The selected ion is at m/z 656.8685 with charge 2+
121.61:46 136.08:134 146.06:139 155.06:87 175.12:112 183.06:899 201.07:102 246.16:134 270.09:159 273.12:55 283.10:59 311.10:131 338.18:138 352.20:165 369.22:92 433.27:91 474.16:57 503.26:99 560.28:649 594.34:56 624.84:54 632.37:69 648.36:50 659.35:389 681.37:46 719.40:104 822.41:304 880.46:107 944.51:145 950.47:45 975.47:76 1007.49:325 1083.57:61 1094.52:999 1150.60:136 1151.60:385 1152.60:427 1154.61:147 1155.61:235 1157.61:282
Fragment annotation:
175.12	y1+
369.22	y3+
594.34	y5+
681.37	y6+
880.46	y8+
433.27	b1+
632.37	b3+
719.40	b4+
944.51	b6+
352.20	y3-NH3+
648.36	p-NH3++
Best hit: (tmtpro)-QAQSPQPPR
Probability: 90%
Not ruled out: -
Molecular formula: C50[13C]7H94N16[15N]2O17; Theoretical neutral mass: 1311.7220 Da; Precursor mass error: +0.3 ppm; Intensity explained: 13%; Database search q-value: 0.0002; Measured neutral mass: 1311.722 Da; Residues the ladder does not order: A2-Q3, P5-Q6

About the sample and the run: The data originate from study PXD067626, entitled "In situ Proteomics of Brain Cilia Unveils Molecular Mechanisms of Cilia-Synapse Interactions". Organism of origin: Mus musculus. Conditions of this sample: extract: streptavidin-enriched biotinylated proteins; fraction: fraction 5. Digestion was done with trypsin. The fragments were produced by HCD.